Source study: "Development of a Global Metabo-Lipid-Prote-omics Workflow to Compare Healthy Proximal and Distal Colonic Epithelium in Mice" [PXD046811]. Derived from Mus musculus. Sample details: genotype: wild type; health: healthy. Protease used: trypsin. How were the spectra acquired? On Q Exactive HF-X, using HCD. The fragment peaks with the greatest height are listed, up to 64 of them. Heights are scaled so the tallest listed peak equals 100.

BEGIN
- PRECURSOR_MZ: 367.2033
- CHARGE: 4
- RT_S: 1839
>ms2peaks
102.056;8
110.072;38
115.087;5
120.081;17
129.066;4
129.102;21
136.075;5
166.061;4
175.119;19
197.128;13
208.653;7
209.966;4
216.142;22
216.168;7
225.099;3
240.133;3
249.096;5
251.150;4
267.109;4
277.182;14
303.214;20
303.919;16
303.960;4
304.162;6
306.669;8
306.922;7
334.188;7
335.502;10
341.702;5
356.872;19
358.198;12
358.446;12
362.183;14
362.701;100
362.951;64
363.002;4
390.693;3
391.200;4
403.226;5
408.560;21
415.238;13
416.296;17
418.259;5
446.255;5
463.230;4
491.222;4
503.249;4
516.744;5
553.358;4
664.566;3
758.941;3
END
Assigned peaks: 175.119 y(1) +R | 303.214 y(2) +K | 416.296 y(3) +L | 208.653 y(3)^2 | 553.358 y(4) +H | 277.182 y(4)^2 | 341.702 y(5)^2 +E | 415.238 y(6)^2 +F | 408.560 y(9)^3 +HEK | 306.669 y(9)^4 | 446.255 y(10)^3 +L | 362.183 b(3)-H2O | 491.222 b(4)-H2O | 516.744 b(8)-H2O^2 | 102.056 a(1) | 362.701 precursor-H2O^4 | 362.951 precursor-NH3^4 | 249.096 internal HE-H2O | 251.150 internal LH | 267.109 internal HE | 110.072 immonium H | 120.081 immonium F | 306.922 y(9)^4 isotope
Candidate sequences: {"ELHEKFEHLKR": "confident"}
Formula: C66H104N20O18
Monoisotopic mass: 1464.7837 Da
Precursor error: +0.2 ppm
Cleavages seen: 8 of 10
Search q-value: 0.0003
Organism: Mus musculus
Measured neutral mass: 1464.784 Da
Order not shown by the fragments: H3-K5